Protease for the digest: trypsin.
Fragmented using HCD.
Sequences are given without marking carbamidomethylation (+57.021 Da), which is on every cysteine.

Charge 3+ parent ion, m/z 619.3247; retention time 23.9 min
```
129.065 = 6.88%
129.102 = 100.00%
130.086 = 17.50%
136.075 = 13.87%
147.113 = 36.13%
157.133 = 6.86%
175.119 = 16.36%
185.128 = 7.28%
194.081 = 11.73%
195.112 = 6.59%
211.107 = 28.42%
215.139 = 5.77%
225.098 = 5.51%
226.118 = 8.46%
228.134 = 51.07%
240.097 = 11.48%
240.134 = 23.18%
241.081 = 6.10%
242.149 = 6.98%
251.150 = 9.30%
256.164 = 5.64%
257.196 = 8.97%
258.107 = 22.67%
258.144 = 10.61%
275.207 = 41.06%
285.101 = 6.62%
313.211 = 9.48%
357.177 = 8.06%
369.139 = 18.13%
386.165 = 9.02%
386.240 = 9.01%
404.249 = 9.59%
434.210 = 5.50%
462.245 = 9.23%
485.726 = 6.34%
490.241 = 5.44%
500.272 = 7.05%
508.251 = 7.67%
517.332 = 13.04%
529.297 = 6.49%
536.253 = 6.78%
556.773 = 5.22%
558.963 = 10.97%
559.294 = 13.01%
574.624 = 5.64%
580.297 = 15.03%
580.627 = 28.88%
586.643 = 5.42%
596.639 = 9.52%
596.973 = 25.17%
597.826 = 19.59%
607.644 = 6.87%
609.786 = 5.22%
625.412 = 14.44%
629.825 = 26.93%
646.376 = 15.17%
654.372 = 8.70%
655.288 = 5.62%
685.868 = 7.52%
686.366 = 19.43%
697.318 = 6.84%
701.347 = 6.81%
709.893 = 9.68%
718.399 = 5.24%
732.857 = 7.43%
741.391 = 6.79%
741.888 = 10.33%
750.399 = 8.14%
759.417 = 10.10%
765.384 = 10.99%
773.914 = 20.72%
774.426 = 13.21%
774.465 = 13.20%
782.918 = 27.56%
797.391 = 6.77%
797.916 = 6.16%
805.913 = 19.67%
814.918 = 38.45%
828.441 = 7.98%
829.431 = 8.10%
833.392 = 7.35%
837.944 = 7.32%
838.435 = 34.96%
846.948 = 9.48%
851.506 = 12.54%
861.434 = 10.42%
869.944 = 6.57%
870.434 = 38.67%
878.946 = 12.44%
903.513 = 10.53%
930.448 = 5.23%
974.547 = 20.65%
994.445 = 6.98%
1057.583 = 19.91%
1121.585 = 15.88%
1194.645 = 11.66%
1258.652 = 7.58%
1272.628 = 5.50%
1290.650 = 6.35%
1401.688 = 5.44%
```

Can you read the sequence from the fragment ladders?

The precursor's neutral mass is 1854.952 Da, given m/z 619.3247 and charge 3+.

In the y series, reading runs from the C-terminus and begins at water plus a proton (19.018):
y1 147.113: +128.095 = K
y2 275.207: +128.094 = K
y3 404.249: +129.042 = E
y4 517.332: +113.083 = L/I
y5 646.376: +129.044 = E
y6 774.465: +128.089 = K
y7 903.513: +129.048 = E
y8 974.547: +71.034 = A
y9 1121.585: +147.038 = M(+15.99)
y10 1258.652: +137.067 = H
The last y ion falls 597.31 short of MH+, which corresponds to a stretch of undetermined residues

The b-ion series, read from the N-terminus, with a start of 1.007 (one proton):
b2 228.134: +227.127 = tentatively A + R, or L/I + N, or Q + V, order unknown
b3 357.177: +129.043 = E

b 357.177 plus y 1258.652 differs from the neutral mass plus two protons by 241.14 = tentatively L/I + Q, order unknown

What the steps support is <227.127>E<241.14>HM(ox)AEKELEKK; they leave the rest open. Any L could be I.

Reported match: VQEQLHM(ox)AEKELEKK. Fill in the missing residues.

227.127: VQ, 227.127 by calculation
241.14: QL, 241.143 by calculation
The peptide's calculated mass is 1854.951 Da.

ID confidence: 99%
Assigned peaks: 129.102 is y1-H2O, 228.134 is b2, 275.207 is y2, 870.434 is y14-NH3++, 814.918 is y13++, 147.113 is y1, 211.107 is b2-NH3, 782.918 is y13-CH4SO++, 629.825 is y10++, 974.547 is y8, 1057.583 is y9-CH4SO, 805.913 is y13-H2O++, 597.826 is y10-CH4SO++, 686.366 is y11++, 130.086 is y1-NH3, 1121.585 is y9, 646.376 is y5, 774.465 is y6, 517.332 is y4, 878.946 is y14++, 1194.645 is y10-CH4SO, 903.513 is y7, 741.888 is y12-NH3++, 404.249 is y3, 846.948 is y14-CH4SO++, 386.165 is QEQ internal, 386.240 is y3-H2O, 257.196 is y2-H2O, 654.372 is y11-CH4SO++, 750.399 is y12++, 357.177 is b3, 508.251 is EQLH internal, 1258.652 is y10, 500.272 is EKEL internal, 741.391 is y12-H2O++, 869.944 is y14-H2O++, 718.399 is y12-CH4SO++